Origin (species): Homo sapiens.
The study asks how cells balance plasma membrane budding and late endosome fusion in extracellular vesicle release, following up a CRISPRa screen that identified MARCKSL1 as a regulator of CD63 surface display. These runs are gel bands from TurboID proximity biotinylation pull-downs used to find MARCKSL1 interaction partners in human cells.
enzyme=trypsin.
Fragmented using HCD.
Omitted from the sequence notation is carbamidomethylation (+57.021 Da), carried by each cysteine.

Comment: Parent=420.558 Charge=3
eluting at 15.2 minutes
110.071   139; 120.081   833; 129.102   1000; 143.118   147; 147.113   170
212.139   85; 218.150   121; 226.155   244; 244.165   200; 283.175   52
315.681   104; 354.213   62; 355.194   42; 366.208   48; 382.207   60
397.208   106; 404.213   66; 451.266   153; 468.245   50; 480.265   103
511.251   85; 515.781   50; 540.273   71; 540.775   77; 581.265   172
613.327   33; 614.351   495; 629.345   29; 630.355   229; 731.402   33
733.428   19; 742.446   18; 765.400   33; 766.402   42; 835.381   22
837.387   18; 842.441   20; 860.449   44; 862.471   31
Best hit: QTGIETPNKSGK
Estimated probability: 90%
Lower-ranked matches: n/a
Modified residues: none; Intensity explained: 35%; Backbone bonds with an ion: 5 of 11; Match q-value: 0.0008; From protein: Nuclear pore complex protein Nup153 (NUP153, P49790); Location: 694-705
Ion assignments: [(147.113, "y1"), (630.355, "y6"), (315.681, "y6 2+"), (731.402, "y7"), (366.208, "y7 2+"), (860.449, "y8"), (515.781, "y10 2+"), (129.102, "y1-H2O"), (613.327, "y6-NH3"), (842.441, "y8-H2O"), (382.207, "b4-H2O"), (511.251, "b5-H2O")]